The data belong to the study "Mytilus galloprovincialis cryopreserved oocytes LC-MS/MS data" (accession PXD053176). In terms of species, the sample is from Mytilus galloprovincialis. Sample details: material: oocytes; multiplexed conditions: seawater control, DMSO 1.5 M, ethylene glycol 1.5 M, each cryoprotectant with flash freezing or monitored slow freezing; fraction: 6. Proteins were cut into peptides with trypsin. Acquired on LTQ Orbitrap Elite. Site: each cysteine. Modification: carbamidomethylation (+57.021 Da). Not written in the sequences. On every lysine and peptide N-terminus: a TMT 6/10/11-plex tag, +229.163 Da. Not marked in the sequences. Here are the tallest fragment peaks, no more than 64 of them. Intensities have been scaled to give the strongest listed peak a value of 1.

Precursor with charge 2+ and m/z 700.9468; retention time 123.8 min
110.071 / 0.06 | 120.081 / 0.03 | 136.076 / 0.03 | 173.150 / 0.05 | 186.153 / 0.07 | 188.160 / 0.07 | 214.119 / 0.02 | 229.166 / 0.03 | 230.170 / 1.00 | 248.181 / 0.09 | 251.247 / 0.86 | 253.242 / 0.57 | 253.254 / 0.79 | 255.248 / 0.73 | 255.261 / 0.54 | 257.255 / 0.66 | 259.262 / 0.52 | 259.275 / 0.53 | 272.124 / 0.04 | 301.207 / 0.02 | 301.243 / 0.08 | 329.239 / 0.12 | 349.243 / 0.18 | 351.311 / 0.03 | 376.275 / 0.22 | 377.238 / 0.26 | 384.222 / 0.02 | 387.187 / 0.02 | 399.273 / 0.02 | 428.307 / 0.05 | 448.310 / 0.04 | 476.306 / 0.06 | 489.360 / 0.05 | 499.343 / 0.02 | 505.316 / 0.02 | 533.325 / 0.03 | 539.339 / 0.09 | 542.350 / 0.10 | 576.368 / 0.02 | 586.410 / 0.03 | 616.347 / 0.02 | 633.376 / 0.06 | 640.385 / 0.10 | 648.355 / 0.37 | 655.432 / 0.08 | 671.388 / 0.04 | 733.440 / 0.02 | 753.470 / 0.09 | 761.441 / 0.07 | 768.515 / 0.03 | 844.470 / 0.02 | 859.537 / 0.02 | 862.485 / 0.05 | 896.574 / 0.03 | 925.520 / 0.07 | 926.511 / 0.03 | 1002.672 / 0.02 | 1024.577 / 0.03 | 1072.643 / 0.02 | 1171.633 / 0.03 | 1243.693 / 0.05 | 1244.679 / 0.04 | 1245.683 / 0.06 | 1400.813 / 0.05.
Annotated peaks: 376.28 y1+ +K, 505.32 y2+ +E, 633.38 y3+ +Q, 859.54 y5+ +LL, 1072.64 y7+ +VN, 329.24 b1+ +V, 428.31 b2+ +V, 542.35 b3+ +N, 655.43 b4+ +L, 768.52 b5+ +L, 896.57 b6+ +Q, 616.35 y3-NH3+, 301.24 a1+, 230.17 whole tag
Best hit: VVNLLQEK
Estimated confidence: 90%
Molecular formula: C58[13C]8H115N13[15N]2O17
Calculated monoisotopic mass: 1399.8804 Da
Error: -1.0 ppm
Intensity explained: 19%
Bonds covered: 7 of 7
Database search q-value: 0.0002
Source protein: Protein transport protein SEC24 (MGAL_10B086880, A0A8B6HF39)
Protein positions: 150-157
Order taken from the database: none
Likely co-fragmented peptide: FVGDLTYK, 2+, precursor 700.91. Ions: 476.31 b2+, 533.33 b3+, 539.34 y2+, 640.39 y3+, 648.36 b4+, 753.47 y4+, 761.44 b5+, 862.49 b6+, 925.52 y6+